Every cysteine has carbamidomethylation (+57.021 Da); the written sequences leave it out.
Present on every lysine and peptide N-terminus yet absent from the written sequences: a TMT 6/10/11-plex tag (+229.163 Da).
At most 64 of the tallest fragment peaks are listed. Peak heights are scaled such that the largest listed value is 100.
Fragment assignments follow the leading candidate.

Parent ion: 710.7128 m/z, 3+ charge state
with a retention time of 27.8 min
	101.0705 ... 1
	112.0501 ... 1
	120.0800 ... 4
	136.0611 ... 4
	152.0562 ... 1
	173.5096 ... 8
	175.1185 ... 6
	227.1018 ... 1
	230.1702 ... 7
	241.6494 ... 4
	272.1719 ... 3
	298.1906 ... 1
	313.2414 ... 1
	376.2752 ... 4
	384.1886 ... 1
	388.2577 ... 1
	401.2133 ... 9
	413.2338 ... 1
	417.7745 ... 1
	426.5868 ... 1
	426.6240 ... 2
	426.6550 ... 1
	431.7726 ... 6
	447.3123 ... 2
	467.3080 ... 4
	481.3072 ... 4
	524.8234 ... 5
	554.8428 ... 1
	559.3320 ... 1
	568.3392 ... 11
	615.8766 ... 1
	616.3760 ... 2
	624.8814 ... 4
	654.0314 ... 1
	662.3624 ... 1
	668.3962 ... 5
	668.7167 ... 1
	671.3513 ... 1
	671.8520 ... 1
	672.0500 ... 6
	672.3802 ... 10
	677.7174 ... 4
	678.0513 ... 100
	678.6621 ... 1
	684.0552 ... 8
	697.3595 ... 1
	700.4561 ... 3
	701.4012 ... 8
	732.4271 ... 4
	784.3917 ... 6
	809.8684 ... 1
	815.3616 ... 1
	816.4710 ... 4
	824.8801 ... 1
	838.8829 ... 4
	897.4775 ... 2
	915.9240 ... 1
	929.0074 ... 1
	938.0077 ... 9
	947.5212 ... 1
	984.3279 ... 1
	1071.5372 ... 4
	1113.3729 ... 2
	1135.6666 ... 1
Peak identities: 175.12 = y1, 401.21 = y3, 388.26 = b3²⁺, 431.77 = b4²⁺, 481.31 = b5²⁺, 524.82 = b6²⁺, 1135.67 = b7, 568.34 = b7²⁺, 624.88 = b8²⁺, 668.40 = b9²⁺, 732.43 = b10²⁺, 384.19 = y3-NH3, 697.36 = y6-H3PO4, 784.39 = y7-H3PO4, 897.48 = y8-H3PO4, 1071.54 = y10-H3PO4, 559.33 = b7-H2O²⁺, 615.88 = b8-H2O²⁺, 816.47 = b12-H3PO4²⁺, 678.05 = precursor-H3PO4³⁺, 227.10 = internal PE, 101.07 = Imm-Q, 230.17 = whole tag, 616.38 = b8-H2O²⁺+i
Sequence: KTSSVSSISQVS(ph)PER
Certainty: 99%
Mods: phosphorylation on S12
Calculated monoisotopic mass: 2129.1135 Da
Intensity explained: 62%
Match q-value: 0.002
Protein match: Phosphatidylinositol 4-kinase alpha (PI4KA, P42356)
Location: 254-268
Taxon: Homo sapiens

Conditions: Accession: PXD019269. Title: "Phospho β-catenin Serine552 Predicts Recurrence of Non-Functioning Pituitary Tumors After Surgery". The biological source of the sample is Homo sapiens. The sample: material: pituitary tumour tissue; clinical group: non-functioning pituitary tumour; extract: TiO2 phosphopeptide enrichment; tmt channels: non-invasive/non-recurrent (126), invasive (127, 129), recurrent (130); fraction: bRPLC fraction 10. The proteins underwent trypsin digestion. The instrument was LTQ Orbitrap, and the fragmentation method was HCD.